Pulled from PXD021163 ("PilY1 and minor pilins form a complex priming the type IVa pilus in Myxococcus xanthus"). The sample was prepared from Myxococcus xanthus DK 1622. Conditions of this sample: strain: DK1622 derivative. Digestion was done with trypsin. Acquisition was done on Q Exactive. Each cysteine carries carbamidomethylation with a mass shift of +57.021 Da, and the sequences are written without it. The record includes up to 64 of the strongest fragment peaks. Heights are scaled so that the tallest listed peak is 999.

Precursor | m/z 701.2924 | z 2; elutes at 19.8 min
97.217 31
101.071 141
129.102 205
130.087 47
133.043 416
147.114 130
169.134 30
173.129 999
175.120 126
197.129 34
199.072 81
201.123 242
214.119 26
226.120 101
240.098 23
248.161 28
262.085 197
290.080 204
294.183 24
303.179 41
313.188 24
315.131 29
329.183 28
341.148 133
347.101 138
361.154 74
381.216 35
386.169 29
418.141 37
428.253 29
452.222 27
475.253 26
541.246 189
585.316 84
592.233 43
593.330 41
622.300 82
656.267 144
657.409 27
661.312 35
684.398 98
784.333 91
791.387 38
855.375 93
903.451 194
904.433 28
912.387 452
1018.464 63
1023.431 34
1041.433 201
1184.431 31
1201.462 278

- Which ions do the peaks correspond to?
  147.114 y1, 294.183 y2, 381.216 y3, 541.246 y4, 656.267 y5, 784.333 y6, 855.375 y7, 912.387 y8, 1041.433 y9, 1201.462 y10, 201.123 b2, 361.154 b3, 129.102 y1-H2O, 130.087 y1-NH3, 1023.431 y9-H2O, 1184.431 y10-NH3, 592.233 y10-H2O++, 173.129 a2, 262.085 int(CE-CO), 290.080 int(CE), 315.131 int(AQD), 347.101 int(CEG), 386.169 int(EGAQ), 418.141 int(CEGA), 101.071 Imm-Q, 133.043 Imm-C(cam)

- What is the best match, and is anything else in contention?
  TVCEGAQDCSFK
Match confidence: 0.99

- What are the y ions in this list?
  y1, y2, y3, y4, y5, y6, y7, y8, y9 and y10.

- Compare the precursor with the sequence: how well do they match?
  Error in ppm: +0.1 (calculated m/z 701.2923).